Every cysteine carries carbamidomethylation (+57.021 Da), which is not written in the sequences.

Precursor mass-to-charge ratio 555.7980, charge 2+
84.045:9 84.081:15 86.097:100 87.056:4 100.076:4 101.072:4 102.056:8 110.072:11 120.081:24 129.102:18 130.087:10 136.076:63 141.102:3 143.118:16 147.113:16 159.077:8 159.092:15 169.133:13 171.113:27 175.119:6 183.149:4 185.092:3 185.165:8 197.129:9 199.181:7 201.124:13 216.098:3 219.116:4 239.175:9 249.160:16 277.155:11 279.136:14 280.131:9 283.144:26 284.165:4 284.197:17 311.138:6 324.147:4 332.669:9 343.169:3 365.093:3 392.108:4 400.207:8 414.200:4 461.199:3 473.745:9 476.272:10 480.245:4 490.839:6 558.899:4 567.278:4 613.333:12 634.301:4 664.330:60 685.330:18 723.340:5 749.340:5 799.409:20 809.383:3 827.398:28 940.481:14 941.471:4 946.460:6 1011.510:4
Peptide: VAIYPSEFGK
How sure: almost certain, 99%
Molecular formula: C53H79N11O15; Error: +5.2 ppm; Matched intensity: 63%; Backbone bonds with an ion: 7 of 9; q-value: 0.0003
Explained peaks: E-H2O immonium (84.045), K-NH3 immonium (84.081), L/I immonium (86.097), E immonium (102.056), F immonium (120.081), y1-H2O (129.102), y1-NH3 (130.087), Y immonium (136.076), a2 (143.118), y1 (147.113), b2 (171.113), internal PS (185.092), internal IY-CO (249.160), internal IY (277.155), b3 (284.197), y6++ (332.669), y7++ (414.200), y4 (480.245), y5 (567.278), b6-H2O (613.333), y6 (664.330), y7-H2O (809.383), y7 (827.398), y8 (940.481), b9-H2O (946.460), y9 (1011.510)

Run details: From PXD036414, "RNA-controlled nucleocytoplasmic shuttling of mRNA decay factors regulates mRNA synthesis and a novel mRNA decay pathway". The analysed material came from Saccharomyces cerevisiae. The protease here was trypsin. Spectra were recorded on Q Exactive using HCD fragmentation.